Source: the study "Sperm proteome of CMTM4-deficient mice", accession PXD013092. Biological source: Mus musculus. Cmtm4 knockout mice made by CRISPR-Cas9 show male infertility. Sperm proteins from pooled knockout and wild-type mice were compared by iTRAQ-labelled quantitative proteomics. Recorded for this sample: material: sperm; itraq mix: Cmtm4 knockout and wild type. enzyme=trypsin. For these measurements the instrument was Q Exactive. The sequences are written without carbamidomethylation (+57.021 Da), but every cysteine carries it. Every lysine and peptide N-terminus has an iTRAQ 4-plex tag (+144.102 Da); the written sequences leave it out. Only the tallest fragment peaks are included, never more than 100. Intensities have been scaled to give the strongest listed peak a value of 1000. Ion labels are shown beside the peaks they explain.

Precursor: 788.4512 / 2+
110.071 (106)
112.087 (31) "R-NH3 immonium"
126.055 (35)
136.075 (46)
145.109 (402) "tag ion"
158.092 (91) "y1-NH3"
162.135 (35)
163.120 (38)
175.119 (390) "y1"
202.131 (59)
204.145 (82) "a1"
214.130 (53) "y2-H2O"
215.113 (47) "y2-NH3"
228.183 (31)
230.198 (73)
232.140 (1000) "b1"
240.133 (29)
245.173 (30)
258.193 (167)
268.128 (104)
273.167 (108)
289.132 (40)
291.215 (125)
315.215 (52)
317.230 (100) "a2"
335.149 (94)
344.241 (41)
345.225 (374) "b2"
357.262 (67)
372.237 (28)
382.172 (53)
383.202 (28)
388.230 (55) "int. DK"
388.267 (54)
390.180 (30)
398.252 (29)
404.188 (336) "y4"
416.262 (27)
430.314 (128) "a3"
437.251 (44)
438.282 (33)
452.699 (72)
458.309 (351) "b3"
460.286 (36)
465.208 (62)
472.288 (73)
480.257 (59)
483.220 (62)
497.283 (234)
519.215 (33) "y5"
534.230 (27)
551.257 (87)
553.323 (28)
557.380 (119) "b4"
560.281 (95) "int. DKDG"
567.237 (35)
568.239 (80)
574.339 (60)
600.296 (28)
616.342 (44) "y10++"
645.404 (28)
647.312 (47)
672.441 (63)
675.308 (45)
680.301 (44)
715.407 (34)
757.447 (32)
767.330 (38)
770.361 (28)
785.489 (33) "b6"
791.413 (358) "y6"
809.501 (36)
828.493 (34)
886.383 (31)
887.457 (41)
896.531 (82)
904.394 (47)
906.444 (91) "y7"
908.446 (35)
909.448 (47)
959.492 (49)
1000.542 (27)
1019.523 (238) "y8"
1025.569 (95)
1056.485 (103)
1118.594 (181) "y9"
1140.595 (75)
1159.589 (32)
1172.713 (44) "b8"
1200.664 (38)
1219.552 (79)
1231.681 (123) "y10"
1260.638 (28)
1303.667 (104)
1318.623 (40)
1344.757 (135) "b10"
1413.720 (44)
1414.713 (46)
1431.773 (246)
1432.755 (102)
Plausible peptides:
1. SILVLDKDGDGR 0.99
Modified residues: only the fixed ones
Calculated mass: 1574.8872 Da
Precursor error: +0.4 ppm
Intensity explained: 53%
Bond coverage: 10 of 11
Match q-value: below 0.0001
Precursor neutral mass: 1574.888 Da
Residues the ladder does not order: G9-D10